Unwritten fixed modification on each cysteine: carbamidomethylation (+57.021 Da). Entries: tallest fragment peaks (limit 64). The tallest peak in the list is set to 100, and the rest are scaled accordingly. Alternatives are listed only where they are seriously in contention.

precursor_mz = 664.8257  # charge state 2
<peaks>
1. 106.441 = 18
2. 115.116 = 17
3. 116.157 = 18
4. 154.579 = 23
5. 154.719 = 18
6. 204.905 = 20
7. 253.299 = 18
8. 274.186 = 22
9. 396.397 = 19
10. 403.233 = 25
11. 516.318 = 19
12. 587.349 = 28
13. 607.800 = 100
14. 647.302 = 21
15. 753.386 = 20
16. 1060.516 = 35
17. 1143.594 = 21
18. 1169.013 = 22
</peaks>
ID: NPGTENEAIEVR
P(correct): 0.99
Formula: C54H89N17O22
Bonds covered: 6 of 11
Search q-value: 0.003
Protein match: Uncharacterized protein (ANN_00955, A0ABQ8TUP0)
Position in protein: 67-78
Measured neutral mass: 1327.637 Da
Stretches of unproven order: P2-G3, T4-E7, V11-R12
Identified fragments:
<peaks>
1. 106.441 = 18 ?
2. 115.116 = 17 ?
3. 116.157 = 18 ?
4. 154.579 = 23 ?
5. 154.719 = 18 ?
6. 204.905 = 20 ?
7. 253.299 = 18 ?
8. 274.186 = 22 y2
9. 396.397 = 19 ?
10. 403.233 = 25 y3
11. 516.318 = 19 y4
12. 587.349 = 28 y5
13. 607.800 = 100 y11++
14. 647.302 = 21 ?
15. 753.386 = 20 ?
16. 1060.516 = 35 y9
17. 1143.594 = 21 ?
18. 1169.013 = 22 ?
</peaks>

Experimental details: Species: Periplaneta americana. Sample conditions: material: brain tissue; treatment: commercial pesticide (Laxman Rekha). Protease for the digest: trypsin. Note that the data were acquired on Q Exactive with HCD fragmentation.